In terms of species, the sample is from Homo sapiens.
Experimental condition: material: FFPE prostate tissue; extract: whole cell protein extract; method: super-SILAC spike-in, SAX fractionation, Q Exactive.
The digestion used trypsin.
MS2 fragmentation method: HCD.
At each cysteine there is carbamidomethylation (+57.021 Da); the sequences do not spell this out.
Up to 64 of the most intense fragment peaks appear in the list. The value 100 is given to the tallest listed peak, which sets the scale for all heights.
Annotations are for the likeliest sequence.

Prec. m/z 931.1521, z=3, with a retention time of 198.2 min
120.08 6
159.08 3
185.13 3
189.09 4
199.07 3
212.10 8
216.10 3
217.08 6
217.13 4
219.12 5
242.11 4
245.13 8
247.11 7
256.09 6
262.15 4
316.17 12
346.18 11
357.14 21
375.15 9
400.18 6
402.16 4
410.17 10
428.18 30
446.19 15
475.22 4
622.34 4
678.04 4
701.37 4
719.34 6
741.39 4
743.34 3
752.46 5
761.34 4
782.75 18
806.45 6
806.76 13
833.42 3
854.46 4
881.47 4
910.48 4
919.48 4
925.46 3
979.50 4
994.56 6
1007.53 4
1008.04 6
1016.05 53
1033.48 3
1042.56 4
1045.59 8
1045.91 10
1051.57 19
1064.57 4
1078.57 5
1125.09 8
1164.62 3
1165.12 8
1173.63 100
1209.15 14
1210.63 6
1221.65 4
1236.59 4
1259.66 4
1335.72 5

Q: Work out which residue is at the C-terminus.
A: Arginine, symbol R.

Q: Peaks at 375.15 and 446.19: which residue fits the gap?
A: Here the gap is 71.04, a match for alanine (A) with its residue mass of 71.04.

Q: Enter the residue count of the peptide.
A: It has 25 residues.

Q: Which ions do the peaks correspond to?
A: 120.08 immonium F, 159.08 int. TG, 189.09 a2, 199.07 b2-H2O, 212.10 int. PN, 217.08 b2, 245.13 y2-NH3, 256.09 b3-H2O, 262.15 y2, 316.17 int. APF, 357.14 b4-H2O, 375.15 b4, 428.18 b5-H2O, 446.19 b5, 743.34 b8-H2O, 752.46 y6, 761.34 b8, 881.47 y7, 910.48 y15++, 925.46 p-NH3+++, 994.56 y8, 1007.53 y17-NH3++, 1008.04 y17-NH3++ isotope, 1016.05 y17++, 1042.56 y18-H2O++, 1051.57 y18++, 1125.09 y19++, 1164.62 y20-H2O++, 1165.12 y20-NH3++, 1173.63 y20++, 1209.15 y21++, 1259.66 y22++, 1335.72 y11

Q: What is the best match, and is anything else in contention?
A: DTGTAPFAPNLEEINNILESKFKSR - almost certain, 99%

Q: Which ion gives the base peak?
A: The peak at m/z 1173.63 comes from y20++, that is, the last 20 residues (PFAPNLEEINNILESKFKSR), charge 2+.